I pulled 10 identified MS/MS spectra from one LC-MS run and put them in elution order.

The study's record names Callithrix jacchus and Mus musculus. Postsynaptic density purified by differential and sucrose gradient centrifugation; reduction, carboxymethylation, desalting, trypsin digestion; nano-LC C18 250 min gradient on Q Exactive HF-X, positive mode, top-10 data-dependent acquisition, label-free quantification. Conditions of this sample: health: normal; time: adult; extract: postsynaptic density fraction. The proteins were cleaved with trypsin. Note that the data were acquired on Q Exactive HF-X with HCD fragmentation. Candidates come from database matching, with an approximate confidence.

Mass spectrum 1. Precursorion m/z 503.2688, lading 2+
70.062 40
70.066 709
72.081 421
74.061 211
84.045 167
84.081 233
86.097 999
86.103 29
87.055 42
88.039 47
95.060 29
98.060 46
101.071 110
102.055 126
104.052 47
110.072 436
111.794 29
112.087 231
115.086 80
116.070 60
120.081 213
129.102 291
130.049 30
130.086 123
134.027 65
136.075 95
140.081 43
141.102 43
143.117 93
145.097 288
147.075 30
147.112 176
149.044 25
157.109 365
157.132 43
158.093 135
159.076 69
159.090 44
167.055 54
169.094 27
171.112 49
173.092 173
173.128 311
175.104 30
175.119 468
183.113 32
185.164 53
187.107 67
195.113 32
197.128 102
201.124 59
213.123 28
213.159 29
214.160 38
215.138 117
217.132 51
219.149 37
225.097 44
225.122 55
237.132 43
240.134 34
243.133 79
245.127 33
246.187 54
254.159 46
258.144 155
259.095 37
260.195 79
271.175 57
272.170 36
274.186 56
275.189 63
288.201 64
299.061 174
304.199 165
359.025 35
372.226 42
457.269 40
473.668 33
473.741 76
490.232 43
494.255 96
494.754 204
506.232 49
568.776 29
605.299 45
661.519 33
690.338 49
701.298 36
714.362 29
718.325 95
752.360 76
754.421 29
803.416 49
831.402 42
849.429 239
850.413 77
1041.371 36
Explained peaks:
175.119 → y1 +R
288.201 → y2 +L
506.232 → y4 +GC(cm)
605.299 → y5 +V
752.360 → y6 +F
849.429 → y7 +P
254.159 → b2 +RP
718.325 → b6
831.402 → b7 +L
157.109 → y1-H2O
158.093 → y1-NH3
271.175 → y2-NH3
237.132 → b2-NH3
701.298 → b6-NH3
803.416 → a7
494.255 → parent-H2O++
494.754 → parent-NH3++
70.066 → imm(P)
72.081 → imm(V)
86.097 → imm(L/I)
112.087 → imm(R-NH3)
120.081 → imm(F)
Matches:
1. RPFVGC(cm)LR: 99%

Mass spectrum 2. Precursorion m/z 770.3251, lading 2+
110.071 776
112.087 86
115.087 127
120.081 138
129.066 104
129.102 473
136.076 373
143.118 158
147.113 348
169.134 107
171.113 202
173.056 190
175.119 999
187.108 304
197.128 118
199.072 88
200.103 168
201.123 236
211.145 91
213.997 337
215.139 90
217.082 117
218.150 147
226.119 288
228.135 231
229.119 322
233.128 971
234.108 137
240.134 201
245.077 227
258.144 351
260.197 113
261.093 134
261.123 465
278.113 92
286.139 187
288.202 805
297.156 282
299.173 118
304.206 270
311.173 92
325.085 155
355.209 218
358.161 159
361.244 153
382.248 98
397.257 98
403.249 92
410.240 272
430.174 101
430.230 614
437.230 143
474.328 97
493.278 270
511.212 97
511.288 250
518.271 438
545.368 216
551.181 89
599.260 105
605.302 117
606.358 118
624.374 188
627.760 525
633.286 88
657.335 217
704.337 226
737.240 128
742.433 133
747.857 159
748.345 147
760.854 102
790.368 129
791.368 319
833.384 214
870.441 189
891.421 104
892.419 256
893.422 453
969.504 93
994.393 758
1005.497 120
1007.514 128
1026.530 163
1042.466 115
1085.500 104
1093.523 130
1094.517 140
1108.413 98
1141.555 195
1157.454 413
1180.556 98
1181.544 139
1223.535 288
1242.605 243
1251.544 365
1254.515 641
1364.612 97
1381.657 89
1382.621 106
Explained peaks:
147.113 → y1 +K
218.150 → y2 +A
355.209 → y3 +H
518.271 → y4 +Y
704.337 → y6 +AD
833.384 → y7 +E
994.393 → y8 +C(cm)
1157.454 → y9 +Y
1254.515 → y10 +P
627.760 → y10++
173.056 → b2 +DG
286.139 → b3 +L
129.102 → y1-H2O
201.123 → y2-NH3
258.144 → a3
551.181 → int(PYC(cm)E)
110.071 → imm(H)
136.076 → imm(Y)
Matches:
1. DGLPYC(cm)EADYHAK: 99%

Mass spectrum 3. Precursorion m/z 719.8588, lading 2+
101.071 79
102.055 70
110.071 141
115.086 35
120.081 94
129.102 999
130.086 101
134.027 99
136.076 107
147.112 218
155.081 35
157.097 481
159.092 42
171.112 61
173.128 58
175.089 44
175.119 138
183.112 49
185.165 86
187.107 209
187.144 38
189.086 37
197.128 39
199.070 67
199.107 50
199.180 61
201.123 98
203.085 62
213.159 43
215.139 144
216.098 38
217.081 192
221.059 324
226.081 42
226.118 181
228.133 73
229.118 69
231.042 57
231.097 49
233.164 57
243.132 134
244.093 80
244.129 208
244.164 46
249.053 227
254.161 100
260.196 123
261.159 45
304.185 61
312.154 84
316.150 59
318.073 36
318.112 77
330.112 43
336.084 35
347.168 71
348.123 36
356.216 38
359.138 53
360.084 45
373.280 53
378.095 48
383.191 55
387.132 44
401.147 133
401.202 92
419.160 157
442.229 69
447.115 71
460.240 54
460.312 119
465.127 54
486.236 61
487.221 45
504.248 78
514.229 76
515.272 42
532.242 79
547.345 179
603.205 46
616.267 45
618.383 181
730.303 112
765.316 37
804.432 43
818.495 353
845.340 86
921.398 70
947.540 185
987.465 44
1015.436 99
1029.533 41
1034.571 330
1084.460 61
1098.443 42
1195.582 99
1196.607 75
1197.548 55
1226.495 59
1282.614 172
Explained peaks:
147.112 → y1 +K
260.196 → y2 +I
373.280 → y3 +L
460.312 → y4 +S
547.345 → y5 +S
618.383 → y6 +A
818.495 → y8 +VT
947.540 → y9 +E
1034.571 → y10 +S
1195.582 → y11 +C(cm)
1282.614 → y12 +S
157.097 → b2 +GV
244.129 → b3 +S
130.086 → y1-NH3
226.118 → b3-H2O
387.132 → b4-H2O
603.205 → b6-H2O
129.102 → a2
316.150 → int(SEV)
318.073 → int(SC(cm)S-H2O)
330.112 → int(VSC(cm)-H2O)
336.084 → int(SC(cm)S)
348.123 → int(VSC(cm))
360.084 → int(C(cm)SE-H2O)
378.095 → int(C(cm)SE)
401.202 → int(EVTA)
465.127 → int(SC(cm)SE)
102.055 → imm(E)
Matches:
1. GVSC(cm)SEVTASSLIK: 99%

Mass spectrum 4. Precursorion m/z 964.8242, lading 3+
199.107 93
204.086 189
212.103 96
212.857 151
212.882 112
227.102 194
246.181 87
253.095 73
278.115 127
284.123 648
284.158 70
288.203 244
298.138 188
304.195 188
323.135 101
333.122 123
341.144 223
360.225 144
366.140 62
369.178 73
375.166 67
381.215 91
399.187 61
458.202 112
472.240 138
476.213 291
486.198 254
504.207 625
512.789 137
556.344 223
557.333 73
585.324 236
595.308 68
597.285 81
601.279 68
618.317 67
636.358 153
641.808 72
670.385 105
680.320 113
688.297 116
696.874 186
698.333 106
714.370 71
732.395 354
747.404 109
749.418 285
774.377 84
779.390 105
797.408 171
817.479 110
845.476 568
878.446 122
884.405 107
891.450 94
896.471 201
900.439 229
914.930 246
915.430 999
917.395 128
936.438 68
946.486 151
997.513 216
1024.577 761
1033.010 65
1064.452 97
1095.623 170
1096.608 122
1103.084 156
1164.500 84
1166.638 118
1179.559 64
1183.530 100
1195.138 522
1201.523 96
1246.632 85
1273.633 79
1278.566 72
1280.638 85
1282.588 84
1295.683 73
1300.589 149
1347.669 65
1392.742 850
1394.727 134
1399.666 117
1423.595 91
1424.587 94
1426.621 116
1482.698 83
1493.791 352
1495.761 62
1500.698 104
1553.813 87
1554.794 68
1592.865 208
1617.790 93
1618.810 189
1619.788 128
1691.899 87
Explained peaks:
246.181 → y2 +VK
360.225 → y3 +N
556.344 → y5 +PV
670.385 → y6 +N
1024.577 → y9 +PEK
512.789 → y9++
1095.623 → y10 +A
1166.638 → y11 +A
1295.683 → y12 +E
1392.742 → y13 +P
696.874 → y13++
1493.791 → y14 +T
747.404 → y14++
1592.865 → y15 +V
1691.899 → y16 +V
1103.084 → y21++
1195.138 → y23++ +PS
375.166 → b4
504.207 → b5 +E
688.297 → b7 +PS
884.405 → b9 +PV
1201.523 → b12 +SET
1300.589 → b13 +V
1399.666 → b14 +V
1500.698 → b15 +T
486.198 → b5-H2O
1183.530 → b12-H2O
1282.588 → b13-H2O
1482.698 → b15-H2O
476.213 → a5
212.103 → int(GPG)
284.123 → int(PGE)
284.158 → int(SPV)
298.138 → int(PEA)
341.144 → int(GPGE)
369.178 → int(PEAA)
399.187 → int(TPEA)
597.285 → int(PSPVSE)
Matches:
1. YGPGEPSPVSETVVTPEAAPEKNPVNVK: 99%

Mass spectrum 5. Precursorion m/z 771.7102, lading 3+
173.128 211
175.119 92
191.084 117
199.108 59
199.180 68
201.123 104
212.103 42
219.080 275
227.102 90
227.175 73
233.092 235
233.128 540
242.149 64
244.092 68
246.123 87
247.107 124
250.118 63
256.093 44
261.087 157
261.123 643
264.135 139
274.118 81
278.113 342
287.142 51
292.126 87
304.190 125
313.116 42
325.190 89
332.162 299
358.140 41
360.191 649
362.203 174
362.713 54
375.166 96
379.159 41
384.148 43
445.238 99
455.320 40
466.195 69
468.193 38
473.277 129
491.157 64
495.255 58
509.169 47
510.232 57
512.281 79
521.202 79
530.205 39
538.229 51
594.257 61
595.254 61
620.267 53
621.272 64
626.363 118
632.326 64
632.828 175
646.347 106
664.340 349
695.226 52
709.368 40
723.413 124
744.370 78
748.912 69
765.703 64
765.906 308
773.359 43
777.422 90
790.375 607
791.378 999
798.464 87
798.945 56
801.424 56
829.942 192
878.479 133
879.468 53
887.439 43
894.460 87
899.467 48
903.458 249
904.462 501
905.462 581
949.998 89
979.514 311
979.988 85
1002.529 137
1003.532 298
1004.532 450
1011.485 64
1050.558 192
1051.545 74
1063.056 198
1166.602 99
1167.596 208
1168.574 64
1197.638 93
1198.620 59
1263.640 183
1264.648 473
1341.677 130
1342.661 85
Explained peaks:
175.119 → y1 +R
646.347 → y11++
765.906 → y14++ +PAA
801.424 → y15++ +A
829.942 → y16++ +G
894.460 → y17++ +E
1011.485 → y19++ +SM(ox)
292.126 → b2 +QY
379.159 → b3 +S
274.118 → b2-H2O
509.169 → b4-NH3
695.226 → b6-NH3
264.135 → a2
765.703 → parent-H2O+++
Matches:
1. QYSM(ox)EGAPAAPFRPSQGFLSR: 90%
Likely also present: YNPYVLPVQC(cm)TGK (2+, m/z 770.38): b2 278.113, b3 375.166, y4 466.195, b4 538.229, y7 790.375, y8 903.458, y9 1002.529

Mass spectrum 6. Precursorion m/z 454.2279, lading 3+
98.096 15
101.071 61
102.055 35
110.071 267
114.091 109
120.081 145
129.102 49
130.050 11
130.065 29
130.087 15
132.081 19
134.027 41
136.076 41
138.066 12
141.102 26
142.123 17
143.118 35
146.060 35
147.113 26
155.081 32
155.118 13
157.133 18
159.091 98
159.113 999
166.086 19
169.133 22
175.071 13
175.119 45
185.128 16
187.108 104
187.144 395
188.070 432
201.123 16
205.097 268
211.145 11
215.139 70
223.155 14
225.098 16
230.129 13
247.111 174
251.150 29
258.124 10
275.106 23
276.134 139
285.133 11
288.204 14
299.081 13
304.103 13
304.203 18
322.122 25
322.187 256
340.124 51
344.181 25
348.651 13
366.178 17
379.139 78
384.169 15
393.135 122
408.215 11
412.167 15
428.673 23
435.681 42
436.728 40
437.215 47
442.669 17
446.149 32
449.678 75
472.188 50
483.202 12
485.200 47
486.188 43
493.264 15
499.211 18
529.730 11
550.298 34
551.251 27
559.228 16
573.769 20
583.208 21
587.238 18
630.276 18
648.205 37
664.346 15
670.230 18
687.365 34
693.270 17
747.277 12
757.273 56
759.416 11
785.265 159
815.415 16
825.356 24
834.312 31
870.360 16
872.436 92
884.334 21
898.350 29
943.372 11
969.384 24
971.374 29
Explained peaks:
175.119 → y1 +R
322.187 → y2 +F
437.215 → y3 +D
550.298 → y4 +I
344.181 → y5++ +H
815.415 → y7 +GA
408.215 → y7++
872.436 → y8 +G
493.264 → y9++ +L
573.769 → y10++ +C(cm)
215.139 → b2 +TL
187.144 → a2
366.178 → int(HID)
110.071 → imm(H)
120.081 → imm(F)
Matches:
1. TLC(cm)LGGAHIDFR: 99%

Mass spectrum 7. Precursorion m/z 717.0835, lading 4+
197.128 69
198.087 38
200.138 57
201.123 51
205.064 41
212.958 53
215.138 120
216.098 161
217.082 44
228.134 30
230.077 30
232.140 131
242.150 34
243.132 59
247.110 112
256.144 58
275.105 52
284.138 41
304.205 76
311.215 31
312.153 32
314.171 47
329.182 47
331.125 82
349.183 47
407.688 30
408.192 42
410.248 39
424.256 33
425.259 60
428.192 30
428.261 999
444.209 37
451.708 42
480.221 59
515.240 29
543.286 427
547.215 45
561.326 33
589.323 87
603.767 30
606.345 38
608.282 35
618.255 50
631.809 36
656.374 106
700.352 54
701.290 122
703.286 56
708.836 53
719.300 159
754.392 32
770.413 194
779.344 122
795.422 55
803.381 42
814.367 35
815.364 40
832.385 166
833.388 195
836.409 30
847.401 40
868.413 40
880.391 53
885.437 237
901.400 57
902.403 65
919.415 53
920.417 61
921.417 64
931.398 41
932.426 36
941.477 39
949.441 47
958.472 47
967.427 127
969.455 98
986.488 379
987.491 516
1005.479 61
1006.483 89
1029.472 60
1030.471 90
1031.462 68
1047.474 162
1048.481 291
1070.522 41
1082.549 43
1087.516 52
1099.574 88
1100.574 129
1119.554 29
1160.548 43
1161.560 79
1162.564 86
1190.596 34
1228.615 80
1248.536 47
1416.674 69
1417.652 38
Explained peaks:
349.183 → y3 +SSR
480.221 → y4 +M
608.282 → y5 +Q
779.344 → y7 +GN
880.391 → y8 +T
967.427 → y9 +S
275.105 → b2 +C(cm)I
949.441 → b7
603.767 → b9++ +QE
1416.674 → b11 +PL
708.836 → b11++
247.110 → a2
Matches:
1. C(cm)ILTWHHQEPLPWAQSTGNQMSSR: 90%

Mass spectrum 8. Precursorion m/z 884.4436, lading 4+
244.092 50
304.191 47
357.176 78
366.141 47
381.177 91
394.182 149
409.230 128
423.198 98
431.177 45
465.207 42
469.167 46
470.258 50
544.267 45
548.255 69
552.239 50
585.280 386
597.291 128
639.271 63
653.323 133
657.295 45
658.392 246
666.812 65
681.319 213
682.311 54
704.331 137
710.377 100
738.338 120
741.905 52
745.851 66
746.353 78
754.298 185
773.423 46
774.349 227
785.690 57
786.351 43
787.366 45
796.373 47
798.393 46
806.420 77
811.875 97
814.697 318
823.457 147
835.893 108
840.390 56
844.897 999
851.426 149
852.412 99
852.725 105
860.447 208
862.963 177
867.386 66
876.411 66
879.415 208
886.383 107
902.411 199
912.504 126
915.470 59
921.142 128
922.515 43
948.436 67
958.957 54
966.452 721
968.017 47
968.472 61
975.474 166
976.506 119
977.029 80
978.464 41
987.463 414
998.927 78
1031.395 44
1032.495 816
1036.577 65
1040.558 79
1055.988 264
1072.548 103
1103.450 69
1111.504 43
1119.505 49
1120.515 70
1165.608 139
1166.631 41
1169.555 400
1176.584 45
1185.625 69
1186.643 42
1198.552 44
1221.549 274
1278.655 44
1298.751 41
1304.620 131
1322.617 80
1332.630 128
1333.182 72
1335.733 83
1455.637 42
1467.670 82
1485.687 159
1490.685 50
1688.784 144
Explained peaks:
741.905 → y14++
806.420 → y15++ +E
862.963 → y16++ +L
912.504 → y17++ +V
1040.558 → y19++ +QQ
921.142 → y25+++
394.182 → b5
548.255 → b7 +PG
774.349 → b9 +PE
968.472 → b11 +PP
1198.552 → b13 +TE
1455.637 → b15 +EQ
968.017 → y18-NH3++
Matches:
1. GHAGAPGPEPPTEEQQQVLEQFAAAAAHSTPVRR: 90%

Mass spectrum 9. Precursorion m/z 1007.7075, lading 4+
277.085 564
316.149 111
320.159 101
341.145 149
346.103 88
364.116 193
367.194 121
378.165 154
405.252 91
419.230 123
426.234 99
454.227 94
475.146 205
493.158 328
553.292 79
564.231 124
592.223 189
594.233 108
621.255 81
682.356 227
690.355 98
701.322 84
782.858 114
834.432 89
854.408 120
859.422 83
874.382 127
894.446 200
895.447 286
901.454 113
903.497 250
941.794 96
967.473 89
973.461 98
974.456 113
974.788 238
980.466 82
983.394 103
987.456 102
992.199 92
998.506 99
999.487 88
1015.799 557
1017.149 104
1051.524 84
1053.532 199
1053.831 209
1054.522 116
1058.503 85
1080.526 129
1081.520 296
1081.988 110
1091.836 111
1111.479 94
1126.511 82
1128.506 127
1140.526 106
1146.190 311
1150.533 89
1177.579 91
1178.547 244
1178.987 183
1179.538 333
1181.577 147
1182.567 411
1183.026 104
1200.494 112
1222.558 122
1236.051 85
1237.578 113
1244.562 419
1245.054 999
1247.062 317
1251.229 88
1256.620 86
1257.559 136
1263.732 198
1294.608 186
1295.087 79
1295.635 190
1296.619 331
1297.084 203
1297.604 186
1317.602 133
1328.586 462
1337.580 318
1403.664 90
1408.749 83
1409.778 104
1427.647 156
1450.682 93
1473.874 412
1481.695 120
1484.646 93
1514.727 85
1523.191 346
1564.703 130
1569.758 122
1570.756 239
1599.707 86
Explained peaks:
682.356 → y5
854.408 → y7 +GD
967.473 → y8 +L
1128.506 → y9 +C(cm)
1257.559 → y10 +E
1328.586 → y11 +A
1427.647 → y12 +V
1564.703 → y13 +H
782.858 → y13++
1178.547 → y21++
1247.062 → y22++ +H
1296.619 → y23++ +V
1523.191 → y27++
1015.799 → y27+++
1091.836 → y29+++ +DI
1146.190 → y30+++ +Y
1251.229 → y33+++ +SEV
277.085 → b2 +M(ox)E
364.116 → b3 +S
493.158 → b4 +E
592.223 → b5 +V
983.394 → b8 +YDI
1450.682 → b26++
1111.479 → y9-NH3
1570.756 → y28-H2O++
346.103 → b3-H2O
475.146 → b4-H2O
564.231 → a5
316.149 → int(SEV)
341.145 → int(PEN)
378.165 → int(VYD)
454.227 → int(IPEN)
553.292 → int(PENIV)
690.355 → int(PENIVH)
Matches:
1. M(ox)ESEVYDIPENIVHGSGSQLFDHVAEC(cm)LGDFMEKK: 99%

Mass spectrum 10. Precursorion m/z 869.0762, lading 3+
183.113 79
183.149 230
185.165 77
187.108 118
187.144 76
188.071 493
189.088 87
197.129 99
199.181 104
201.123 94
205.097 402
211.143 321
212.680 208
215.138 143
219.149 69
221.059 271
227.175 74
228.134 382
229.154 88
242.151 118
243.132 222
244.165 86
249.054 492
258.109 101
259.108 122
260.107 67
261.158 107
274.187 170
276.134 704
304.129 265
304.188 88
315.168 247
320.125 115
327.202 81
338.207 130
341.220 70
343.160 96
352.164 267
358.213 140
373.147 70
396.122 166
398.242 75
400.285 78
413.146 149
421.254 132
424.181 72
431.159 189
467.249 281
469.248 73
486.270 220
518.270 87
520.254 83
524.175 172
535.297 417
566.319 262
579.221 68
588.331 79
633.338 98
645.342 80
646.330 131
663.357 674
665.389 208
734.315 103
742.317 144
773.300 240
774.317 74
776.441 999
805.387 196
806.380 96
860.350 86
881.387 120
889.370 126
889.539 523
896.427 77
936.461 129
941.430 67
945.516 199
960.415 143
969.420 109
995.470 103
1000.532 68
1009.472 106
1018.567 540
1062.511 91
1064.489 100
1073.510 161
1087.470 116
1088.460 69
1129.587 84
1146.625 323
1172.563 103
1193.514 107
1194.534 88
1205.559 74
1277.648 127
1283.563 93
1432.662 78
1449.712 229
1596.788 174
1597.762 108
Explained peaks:
274.187 → y2 +VR
421.254 → y3 +F
535.297 → y4 +N
663.357 → y5 +Q
776.441 → y6 +I
1018.567 → y8 +EI
1146.625 → y9 +Q
1449.712 → y12 +GDM
1596.788 → y13 +F
936.461 → y15++ +FQ
249.054 → b2 +SC(cm)
396.122 → b3 +F
524.175 → b4 +Q
734.315 → b6 +PL
881.387 → b7 +F
518.270 → y4-NH3
646.330 → y5-NH3
1129.587 → y9-NH3
221.059 → a2
320.125 → int(FGD)
358.213 → int(PLF)
486.270 → int(FQPL)
633.338 → int(PLFQF)
Matches:
1. SC(cm)FQPLFQFGDMQEIIQNFVR: 99%